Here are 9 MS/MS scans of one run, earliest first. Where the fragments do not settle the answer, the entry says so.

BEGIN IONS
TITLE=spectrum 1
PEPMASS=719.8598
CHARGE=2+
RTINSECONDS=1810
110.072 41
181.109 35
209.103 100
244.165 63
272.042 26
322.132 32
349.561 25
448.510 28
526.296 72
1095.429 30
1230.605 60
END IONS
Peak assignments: {"244.165": "y2 +PK", "526.296": "y5 +PAN", "1230.605": "y12", "209.103": "b2 +HA", "322.132": "b3-H2O", "181.109": "a2", "110.072": "immonium H"}
Interpretation: HAMGTSTNIPANPK
Match probability: 60%
Also possible: something else (40%)

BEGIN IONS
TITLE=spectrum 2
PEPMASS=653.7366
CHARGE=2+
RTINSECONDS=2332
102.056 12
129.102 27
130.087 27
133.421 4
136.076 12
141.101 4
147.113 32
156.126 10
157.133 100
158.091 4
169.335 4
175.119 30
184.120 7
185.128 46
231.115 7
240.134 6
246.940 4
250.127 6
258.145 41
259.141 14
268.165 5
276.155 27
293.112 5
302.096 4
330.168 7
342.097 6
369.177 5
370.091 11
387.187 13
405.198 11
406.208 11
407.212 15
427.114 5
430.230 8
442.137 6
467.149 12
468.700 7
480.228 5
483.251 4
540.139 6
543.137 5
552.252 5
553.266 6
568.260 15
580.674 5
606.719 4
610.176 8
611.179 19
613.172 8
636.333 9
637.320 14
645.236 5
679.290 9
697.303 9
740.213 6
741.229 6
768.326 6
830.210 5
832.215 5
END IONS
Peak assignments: nothing assigned
Interpretation: unassigned

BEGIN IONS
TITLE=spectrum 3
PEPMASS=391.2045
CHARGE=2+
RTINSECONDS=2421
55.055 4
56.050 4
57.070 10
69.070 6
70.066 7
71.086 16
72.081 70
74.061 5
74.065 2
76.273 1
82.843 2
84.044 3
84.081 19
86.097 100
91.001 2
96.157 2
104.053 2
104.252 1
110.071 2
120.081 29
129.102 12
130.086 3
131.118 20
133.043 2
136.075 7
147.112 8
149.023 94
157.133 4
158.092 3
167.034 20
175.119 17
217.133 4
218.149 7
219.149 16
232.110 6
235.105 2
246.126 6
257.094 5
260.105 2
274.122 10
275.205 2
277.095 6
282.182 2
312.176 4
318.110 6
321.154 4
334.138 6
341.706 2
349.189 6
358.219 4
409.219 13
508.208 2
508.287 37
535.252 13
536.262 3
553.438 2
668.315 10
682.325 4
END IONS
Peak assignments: nothing assigned
Interpretation: no reliable match

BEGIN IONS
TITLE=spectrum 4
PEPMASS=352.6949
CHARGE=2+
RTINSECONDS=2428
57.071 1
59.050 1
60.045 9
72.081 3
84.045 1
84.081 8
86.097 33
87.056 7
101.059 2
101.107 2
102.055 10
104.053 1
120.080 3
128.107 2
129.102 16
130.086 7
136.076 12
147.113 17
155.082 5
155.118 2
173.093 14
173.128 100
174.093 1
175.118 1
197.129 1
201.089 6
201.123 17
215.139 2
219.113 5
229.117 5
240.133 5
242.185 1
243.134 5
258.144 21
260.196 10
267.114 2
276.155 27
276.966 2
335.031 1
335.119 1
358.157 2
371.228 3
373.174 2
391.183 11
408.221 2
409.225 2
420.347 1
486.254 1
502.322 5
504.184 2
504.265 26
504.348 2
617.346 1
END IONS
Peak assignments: nothing assigned
Interpretation: none found

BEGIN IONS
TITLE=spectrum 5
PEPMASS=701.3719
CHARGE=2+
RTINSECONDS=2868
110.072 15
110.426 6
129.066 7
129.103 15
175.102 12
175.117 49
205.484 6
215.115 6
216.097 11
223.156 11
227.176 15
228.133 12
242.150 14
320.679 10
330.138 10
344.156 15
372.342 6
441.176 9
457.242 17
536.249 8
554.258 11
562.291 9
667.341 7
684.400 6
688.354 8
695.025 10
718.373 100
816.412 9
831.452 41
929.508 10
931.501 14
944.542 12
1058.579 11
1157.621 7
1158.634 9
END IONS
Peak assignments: {"175.117": "y1 +R", "944.542": "y9", "1058.579": "y10 +N", "216.097": "b3 +GTG", "344.156": "b4 +Q", "441.176": "b5-NH3", "330.138": "internal QNS"}
Interpretation: GTGQNSTVAILANR
Match probability: 40%
Also possible: something else (60%)

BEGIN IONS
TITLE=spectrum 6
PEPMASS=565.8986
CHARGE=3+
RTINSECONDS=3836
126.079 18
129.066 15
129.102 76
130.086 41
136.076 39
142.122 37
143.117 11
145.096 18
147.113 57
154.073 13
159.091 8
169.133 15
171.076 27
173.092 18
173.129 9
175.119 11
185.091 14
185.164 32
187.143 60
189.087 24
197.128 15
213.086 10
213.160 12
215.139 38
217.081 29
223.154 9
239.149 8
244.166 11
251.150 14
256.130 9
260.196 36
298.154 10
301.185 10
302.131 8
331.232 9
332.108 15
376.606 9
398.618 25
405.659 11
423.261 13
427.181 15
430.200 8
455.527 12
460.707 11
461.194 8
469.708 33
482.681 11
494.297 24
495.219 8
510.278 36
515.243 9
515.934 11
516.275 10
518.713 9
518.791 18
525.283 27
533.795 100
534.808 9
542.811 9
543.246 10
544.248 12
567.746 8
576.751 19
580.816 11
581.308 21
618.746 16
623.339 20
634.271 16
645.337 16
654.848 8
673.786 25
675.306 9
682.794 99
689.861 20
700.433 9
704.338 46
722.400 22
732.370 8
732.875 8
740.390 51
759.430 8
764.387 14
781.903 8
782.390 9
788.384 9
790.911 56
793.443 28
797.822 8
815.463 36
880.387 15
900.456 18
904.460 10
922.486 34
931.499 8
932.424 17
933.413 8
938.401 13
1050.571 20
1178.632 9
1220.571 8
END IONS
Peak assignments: nothing assigned
Interpretation: unassigned
Part of the spectrum fits: ITTAEQKEAVEAYIK, charge 3, m/z 565.30; its peaks: y1 147.113, b2 215.139, y2 260.196, y3 423.261, y4 494.297, y5 623.339, y7 793.443, y8 922.486

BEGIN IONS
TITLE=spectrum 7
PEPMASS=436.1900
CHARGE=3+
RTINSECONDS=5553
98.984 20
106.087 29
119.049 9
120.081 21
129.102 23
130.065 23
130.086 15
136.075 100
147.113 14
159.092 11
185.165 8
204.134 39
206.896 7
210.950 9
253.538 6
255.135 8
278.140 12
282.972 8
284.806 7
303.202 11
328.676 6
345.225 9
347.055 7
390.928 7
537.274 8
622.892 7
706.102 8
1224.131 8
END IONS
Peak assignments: nothing assigned
Interpretation: no confident match

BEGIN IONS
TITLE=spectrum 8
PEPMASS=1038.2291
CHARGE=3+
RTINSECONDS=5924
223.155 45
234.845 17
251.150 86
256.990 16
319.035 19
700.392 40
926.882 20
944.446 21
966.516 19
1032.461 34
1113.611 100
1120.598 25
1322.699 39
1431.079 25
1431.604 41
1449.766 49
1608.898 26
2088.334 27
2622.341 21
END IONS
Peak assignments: nothing assigned
Interpretation: unidentified

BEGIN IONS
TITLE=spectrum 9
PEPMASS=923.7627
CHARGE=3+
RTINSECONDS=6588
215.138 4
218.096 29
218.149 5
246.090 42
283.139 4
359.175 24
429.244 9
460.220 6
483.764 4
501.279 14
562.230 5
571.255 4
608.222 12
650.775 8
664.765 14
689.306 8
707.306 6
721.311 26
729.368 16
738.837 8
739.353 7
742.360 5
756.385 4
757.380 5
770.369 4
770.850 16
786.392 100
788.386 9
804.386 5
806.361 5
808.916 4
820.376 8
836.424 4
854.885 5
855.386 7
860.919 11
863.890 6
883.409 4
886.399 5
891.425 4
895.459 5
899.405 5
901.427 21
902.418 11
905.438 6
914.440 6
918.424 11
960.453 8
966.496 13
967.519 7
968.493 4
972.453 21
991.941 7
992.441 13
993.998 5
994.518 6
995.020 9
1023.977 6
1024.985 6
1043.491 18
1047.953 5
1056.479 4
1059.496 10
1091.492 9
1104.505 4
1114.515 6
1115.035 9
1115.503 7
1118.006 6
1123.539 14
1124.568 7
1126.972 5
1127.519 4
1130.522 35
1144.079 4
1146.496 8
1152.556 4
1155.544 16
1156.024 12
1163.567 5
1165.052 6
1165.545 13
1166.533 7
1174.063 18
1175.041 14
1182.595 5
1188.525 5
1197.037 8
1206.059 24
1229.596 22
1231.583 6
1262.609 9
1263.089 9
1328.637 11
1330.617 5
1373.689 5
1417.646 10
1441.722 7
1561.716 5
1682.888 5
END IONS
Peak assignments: nothing assigned
Interpretation: none found

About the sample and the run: The sample was sourced from Bacillus atrophaeus ATCC 9372. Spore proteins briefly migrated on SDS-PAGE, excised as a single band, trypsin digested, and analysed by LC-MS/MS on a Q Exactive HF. Conditions of this sample: strain: ATCC 9372; material: spores; extract: SDS-PAGE single band, trypsin digest. The peptides result from digestion with trypsin. What were the spectra measured on? Q Exactive HF.